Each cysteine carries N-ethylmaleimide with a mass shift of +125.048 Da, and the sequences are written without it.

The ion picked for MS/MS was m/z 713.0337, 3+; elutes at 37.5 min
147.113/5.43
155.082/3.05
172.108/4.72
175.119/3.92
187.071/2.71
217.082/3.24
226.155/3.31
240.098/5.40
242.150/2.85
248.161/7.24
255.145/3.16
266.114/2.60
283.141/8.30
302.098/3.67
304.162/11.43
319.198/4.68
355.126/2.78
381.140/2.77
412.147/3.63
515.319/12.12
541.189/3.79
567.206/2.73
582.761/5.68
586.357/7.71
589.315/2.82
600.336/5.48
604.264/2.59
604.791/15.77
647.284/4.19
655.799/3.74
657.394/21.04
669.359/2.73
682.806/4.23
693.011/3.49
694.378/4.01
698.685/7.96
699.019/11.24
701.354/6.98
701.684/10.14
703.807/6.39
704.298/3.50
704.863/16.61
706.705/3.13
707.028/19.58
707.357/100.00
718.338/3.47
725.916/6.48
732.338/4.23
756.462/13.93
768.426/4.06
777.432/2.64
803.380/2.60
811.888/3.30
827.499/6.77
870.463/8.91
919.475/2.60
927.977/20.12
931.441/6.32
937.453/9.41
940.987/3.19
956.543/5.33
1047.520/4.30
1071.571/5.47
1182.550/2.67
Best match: [+26.0157]-QQDGEEPKKDEAVAAPVATK
Assignment confidence: probable, 85%
Alternative assignments: something else (outside chance, 15%)
Mods: an acetaldehyde adduct on the N-terminus
Intensity explained: 65%
Bonds covered: 15 of 19
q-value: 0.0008
Taxon: Drosophila melanogaster
Neutral mass: 2136.079 Da
Order taken from the database: G4-E5, E6-K8, P16-V17
Peak annotations:
* 707.357 = parent-NH3+++
* 657.394 = y_7
* 927.977 = y_18++
* 707.028 = parent-H2O+++
* 756.462 = y_8
* 515.319 = y_5
* 870.463 = y_17++
* 283.141 = b_2
* 586.357 = y_6
* 248.161 = y_2
* 827.499 = y_9
* 582.761 = b_10-NH3++
* 600.336 = y_12++
* 1071.571 = y_11
* 147.113 = y_1
* 956.543 = y_10
* 319.198 = y_3
* 732.338 = b_13-NH3++
* 682.806 = b_12-NH3++
* 647.284 = b_11-NH3++
* 768.426 = y_15-H2O++
* 655.799 = b_11++
* 302.098 = internal-DGE
* 226.155 = internal-PK
* 811.888 = b_15++
* 255.145 = a_2
* 155.082 = b_1
* 242.150 = internal-AVA
* 381.140 = b_3-NH3
* 567.206 = b_5-NH3
* 669.359 = internal-PKKDEA
* 187.071 = internal-GE
* 777.432 = y_15++
* 266.114 = b_2-NH3
* 803.380 = b_15-NH3++

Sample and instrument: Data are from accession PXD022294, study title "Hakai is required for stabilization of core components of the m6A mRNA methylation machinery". Sample source (organism): Drosophila melanogaster. Recorded for this sample: strain: S2R+; material: cells; silac mix: Hakai knockdown (heavy) vs lacZ control knockdown (light), forward. Digestion: trypsin. Instrument and fragmentation method: Q Exactive Plus, HCD.